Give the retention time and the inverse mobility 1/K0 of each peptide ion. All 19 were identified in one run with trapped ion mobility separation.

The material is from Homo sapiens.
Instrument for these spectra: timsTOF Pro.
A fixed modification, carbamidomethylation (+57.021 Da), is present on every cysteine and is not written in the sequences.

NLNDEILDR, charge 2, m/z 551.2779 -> 1/K0 0.878, RT 45.0 min
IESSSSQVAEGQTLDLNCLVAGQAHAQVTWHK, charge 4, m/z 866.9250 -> 1/K0 1.040, RT 67.3 min
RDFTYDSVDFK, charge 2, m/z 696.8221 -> 1/K0 0.984, RT 46.5 min
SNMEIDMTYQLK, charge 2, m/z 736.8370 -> 1/K0 1.010, RT 59.5 min
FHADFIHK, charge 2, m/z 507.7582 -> 1/K0 0.851, RT 28.7 min
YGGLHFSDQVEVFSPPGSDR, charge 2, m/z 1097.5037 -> 1/K0 1.199, RT 67.3 min
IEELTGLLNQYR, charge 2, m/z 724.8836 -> 1/K0 1.000, RT 71.3 min
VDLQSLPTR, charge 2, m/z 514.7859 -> 1/K0 0.847, RT 43.7 min
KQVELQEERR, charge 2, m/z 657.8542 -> 1/K0 0.937, RT 13.3 min
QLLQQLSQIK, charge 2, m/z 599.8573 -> 1/K0 0.960, RT 58.2 min
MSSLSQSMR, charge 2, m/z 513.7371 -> 1/K0 0.840, RT 26.7 min
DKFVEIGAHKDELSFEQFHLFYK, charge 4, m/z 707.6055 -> 1/K0 0.935, RT 72.2 min
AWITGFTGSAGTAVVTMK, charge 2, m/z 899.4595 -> 1/K0 1.127, RT 75.8 min
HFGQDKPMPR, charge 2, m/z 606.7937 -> 1/K0 0.917, RT 16.6 min
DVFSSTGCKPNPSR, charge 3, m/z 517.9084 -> 1/K0 0.797, RT 30.0 min
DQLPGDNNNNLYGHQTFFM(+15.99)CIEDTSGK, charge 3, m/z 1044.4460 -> 1/K0 1.051, RT 69.8 min
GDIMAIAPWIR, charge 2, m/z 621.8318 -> 1/K0 0.902, RT 83.1 min
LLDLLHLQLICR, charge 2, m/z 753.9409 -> 1/K0 1.059, RT 88.3 min
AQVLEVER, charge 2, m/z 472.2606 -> 1/K0 0.828, RT 30.9 min